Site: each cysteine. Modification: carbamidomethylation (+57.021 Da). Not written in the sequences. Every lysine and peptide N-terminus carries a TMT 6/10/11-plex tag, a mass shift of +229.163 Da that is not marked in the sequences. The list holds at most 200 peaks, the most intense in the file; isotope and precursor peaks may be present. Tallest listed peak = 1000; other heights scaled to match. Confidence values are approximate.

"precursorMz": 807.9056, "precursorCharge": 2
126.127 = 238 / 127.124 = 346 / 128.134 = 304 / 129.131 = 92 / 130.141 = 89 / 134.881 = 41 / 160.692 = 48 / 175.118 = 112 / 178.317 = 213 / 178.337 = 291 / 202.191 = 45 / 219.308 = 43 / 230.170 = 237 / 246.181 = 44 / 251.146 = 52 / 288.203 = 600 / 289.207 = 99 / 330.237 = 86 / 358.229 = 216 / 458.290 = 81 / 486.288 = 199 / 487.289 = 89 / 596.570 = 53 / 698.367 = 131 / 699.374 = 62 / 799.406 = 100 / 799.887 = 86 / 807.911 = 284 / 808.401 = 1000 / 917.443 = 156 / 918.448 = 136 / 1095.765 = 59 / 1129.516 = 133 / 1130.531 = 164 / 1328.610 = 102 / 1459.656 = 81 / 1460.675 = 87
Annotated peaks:
175.118,y1
288.203,y2
917.443,y9
1129.516,y11
358.229,b1
486.288,b2
698.367,b4
330.237,a1
458.290,a2
807.911,precursor++
230.170,intact tag
126.127,reporter ion
127.124,reporter ion
128.134,reporter ion
129.131,reporter ion
130.141,reporter ion
289.207,y2 isotope
487.289,b2 isotope
699.374,b4 isotope
918.448,y9 isotope
Putative peptide: QQPDANQGSGDLR, probability 90%
Calculated monoisotopic mass: 1613.7961 Da
Precursor error: +0.4 ppm
Organism: Homo sapiens
Residues whose order the peaks leave open: P3-D4, A5-D11

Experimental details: Species: Homo sapiens. Sample details: material: cultured cells. The proteins had been digested by trypsin. Peptides were fragmented with HCD and the spectra were recorded on Orbitrap Fusion Lumos.